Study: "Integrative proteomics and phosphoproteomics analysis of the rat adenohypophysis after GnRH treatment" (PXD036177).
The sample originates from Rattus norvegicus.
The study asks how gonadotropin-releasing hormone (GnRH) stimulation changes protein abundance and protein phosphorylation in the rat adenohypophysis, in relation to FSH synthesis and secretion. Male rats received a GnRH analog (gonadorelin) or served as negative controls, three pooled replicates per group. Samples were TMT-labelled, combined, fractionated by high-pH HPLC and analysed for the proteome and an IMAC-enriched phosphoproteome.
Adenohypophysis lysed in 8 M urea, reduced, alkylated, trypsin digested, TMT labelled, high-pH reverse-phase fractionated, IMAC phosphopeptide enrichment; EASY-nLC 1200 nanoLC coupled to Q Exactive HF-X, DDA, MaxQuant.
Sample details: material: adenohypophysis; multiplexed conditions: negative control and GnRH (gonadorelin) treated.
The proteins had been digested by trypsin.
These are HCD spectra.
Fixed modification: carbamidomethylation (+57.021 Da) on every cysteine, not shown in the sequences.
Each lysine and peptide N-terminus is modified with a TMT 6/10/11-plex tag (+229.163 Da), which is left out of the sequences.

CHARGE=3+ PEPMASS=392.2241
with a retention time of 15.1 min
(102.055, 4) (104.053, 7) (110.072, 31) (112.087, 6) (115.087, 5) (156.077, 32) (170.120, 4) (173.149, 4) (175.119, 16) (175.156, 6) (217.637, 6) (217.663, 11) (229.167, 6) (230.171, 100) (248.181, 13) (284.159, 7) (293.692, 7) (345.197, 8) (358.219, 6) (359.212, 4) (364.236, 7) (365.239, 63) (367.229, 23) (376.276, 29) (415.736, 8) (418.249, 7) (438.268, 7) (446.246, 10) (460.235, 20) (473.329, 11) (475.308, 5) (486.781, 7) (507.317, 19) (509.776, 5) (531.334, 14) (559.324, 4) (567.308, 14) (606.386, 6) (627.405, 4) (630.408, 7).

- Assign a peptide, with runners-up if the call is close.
  1. DTLRPGMR, confident

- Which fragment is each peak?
  175.12 (y1 +R), 460.24 (y4 +PGM), 415.74 (y7^2 +TLR), 345.20 (b1 +D), 446.25 (b2 +T), 559.32 (b3 +L), 358.22 (b4^2 +R), 418.25 (a2), 531.33 (a3), 104.05 (imm(M)), 112.09 (imm(R-NH3)), 230.17 (tag ion)

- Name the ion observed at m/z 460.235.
  m/z 460.235 represents y4, namely the last 4 residues (PGMR), charge 1+.